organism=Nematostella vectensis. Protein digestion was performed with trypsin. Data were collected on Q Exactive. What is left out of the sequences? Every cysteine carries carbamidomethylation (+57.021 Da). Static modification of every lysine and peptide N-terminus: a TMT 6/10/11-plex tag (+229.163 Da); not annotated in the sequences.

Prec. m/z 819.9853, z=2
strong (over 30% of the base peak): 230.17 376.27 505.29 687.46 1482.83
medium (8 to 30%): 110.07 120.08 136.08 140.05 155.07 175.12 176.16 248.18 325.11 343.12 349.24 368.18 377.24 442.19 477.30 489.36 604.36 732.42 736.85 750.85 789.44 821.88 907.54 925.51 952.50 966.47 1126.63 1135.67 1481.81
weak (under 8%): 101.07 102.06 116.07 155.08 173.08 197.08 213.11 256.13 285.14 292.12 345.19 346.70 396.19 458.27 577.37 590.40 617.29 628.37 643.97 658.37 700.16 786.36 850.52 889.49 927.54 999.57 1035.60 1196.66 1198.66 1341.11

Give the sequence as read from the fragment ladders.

The precursor at m/z 819.9853, charge 2+, has a neutral mass of 1637.956 Da.

y ladder, read from the C-terminal end, beginning with water plus a proton (19.018):
y1 376.27: +357.25 = K(+229.16)
y2 489.36: +113.09 = L/I
y3 590.40: +101.04 = T
y4 687.46: +97.06 = P
y5 850.52: +163.06 = Y
y6 907.54: +57.02 = G
y7 1035.60: +128.06 = Q
What remains between the final y ion and the whole peptide (MH+)? 603.36 = an unresolved gap

Starting from a proton (1.007), the b series reads from the N-terminus:
b1 377.24: +376.23 = F with the terminal +229.16
b2 505.29: +128.05 = Q
b3 604.36: +99.07 = V
b4 732.42: +128.06 = Q
b5 789.44: +57.02 = G
b6 952.50: +163.06 = Y

Peptide matched to the spectrum: FQVQGYPTIK, computed mass 1637.955 Da. The ladders do not distinguish L from I.

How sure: 0.99
Identified fragments: [(101.07, "imm. Q"), (120.08, "imm. F"), (136.08, "imm. Y"), (230.17, "intact tag"), (349.24, "a1"), (376.27, "y1"), (377.24, "b1"), (477.30, "a2"), (489.36, "y2"), (505.29, "b2"), (590.40, "y3"), (604.36, "b3"), (687.46, "y4"), (732.42, "b4"), (789.44, "b5"), (850.52, "y5"), (907.54, "y6"), (952.50, "b6"), (1035.60, "y7")]